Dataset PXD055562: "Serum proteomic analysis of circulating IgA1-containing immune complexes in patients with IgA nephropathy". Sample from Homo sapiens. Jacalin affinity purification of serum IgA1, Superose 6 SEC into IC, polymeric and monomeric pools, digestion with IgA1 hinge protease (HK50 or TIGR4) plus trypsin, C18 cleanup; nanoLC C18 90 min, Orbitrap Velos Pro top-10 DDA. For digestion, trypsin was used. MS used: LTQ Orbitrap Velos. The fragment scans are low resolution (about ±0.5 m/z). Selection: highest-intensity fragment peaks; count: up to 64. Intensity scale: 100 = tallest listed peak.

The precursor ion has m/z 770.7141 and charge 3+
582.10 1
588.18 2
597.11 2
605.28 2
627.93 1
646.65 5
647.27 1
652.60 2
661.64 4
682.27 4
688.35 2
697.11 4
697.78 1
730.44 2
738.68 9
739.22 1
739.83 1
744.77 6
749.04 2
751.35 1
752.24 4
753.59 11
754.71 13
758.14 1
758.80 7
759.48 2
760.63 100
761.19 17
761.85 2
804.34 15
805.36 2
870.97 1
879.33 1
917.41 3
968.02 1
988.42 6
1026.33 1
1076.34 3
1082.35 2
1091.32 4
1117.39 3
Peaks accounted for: 804.34 = y7; 917.41 = y8 +L; 988.42 = y9 +A; 1117.39 = y10 +E; 1091.32 = y20 2+; 661.64 = b12 2+; 753.59 = b14 2+ +AL; 744.77 = b14-H2O 2+; 805.36 = y7 iso1
What it could be:
  KGETFSCM[+15.9949]VGHEALPLAFTQK (prob. 0.90)
PTMs: oxidation on M8 | Chemical formula: C102H160N26O31S2 | Monoisotopic mass: 2309.1184 Da | Matched intensity: 22% | Backbone bonds with an ion: 5 of 20